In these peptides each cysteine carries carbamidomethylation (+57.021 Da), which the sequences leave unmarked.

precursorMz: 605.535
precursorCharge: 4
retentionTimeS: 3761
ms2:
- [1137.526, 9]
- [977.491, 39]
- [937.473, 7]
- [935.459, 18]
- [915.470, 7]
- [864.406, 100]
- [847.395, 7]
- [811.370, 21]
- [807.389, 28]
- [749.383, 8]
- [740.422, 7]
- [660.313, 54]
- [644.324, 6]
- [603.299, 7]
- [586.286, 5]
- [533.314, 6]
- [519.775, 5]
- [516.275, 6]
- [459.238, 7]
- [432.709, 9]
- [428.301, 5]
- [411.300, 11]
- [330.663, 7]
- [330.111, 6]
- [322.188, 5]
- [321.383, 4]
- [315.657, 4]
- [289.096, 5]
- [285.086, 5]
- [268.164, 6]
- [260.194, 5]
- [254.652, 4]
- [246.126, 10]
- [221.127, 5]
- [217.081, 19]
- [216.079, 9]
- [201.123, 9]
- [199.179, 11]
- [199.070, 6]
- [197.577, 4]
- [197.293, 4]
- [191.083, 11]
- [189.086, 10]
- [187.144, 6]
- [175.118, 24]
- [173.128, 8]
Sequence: MSESGFKLLCQCLGFGSGHFR isolated at M+1
Estimated confidence: good, 90%
PTMs: only the fixed ones; Chemical formula: C105H160N30O30S3; Cleavages seen: 10 of 20; Species: Homo sapiens; Precursor neutral mass: 2418.111 Da (M+1 peak); Residues the ladder does not order: M1-Q11
Peak labels: [(175.118, "y1"), (189.086, "int SE-CO"), (191.083, "a2"), (199.070, "int SE-H2O"), (217.081, "int SE"), (289.096, "int CQ"), (322.188, "y2"), (330.111, "b3-H2O"), (330.663, "y6(2+)"), (432.709, "y8(2+)"), (459.238, "y3"), (516.275, "y4"), (603.299, "y5"), (660.313, "y6"), (807.389, "y7"), (847.395, "y8-NH3"), (864.406, "y8"), (977.491, "y9"), (1137.526, "y10")]

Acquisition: Species sampled: Homo sapiens. The peptides come from proteins digested with trypsin. Fragmentation technique: HCD.